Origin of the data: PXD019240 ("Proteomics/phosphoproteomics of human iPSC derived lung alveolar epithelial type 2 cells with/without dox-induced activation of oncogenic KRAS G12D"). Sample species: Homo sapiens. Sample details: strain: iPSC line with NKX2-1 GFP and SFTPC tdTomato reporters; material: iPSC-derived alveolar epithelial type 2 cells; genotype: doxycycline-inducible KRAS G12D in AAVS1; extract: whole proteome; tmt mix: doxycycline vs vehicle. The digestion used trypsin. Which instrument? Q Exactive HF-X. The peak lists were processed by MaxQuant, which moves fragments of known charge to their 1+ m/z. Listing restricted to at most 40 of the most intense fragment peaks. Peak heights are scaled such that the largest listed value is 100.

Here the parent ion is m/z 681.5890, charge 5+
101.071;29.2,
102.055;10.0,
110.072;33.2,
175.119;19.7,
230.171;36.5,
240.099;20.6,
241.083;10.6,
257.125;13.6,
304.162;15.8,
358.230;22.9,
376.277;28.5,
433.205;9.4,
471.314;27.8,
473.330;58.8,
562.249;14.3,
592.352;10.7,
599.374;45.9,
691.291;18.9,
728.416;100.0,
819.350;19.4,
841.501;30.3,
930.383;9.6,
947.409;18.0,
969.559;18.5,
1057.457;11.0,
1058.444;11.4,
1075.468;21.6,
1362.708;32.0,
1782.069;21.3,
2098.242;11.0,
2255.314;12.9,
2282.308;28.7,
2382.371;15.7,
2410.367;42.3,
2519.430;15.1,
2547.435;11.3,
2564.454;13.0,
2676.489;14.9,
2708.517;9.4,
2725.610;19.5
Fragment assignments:
mz,ion
376.28,y_1
473.33,y_2
358.23,b_1
1782.07,b_10
2282.31,b_15
2410.37,b_16
2547.44,b_17
2382.37,a_16
2519.43,a_17
101.07,immonium Q
110.07,immonium H
230.17,intact tag
Suggested sequence: [+229.1629]-QSGPQWK[+229.1629]GPK[+229.1629]PAFGQQHQQQPK[+229.1629]
ID confidence: good
Elemental formula: C143[13C]16H247N39[15N]4O39
Precursor error: +0.0 ppm
Matched intensity: 38%
Bond coverage: 7 of 21
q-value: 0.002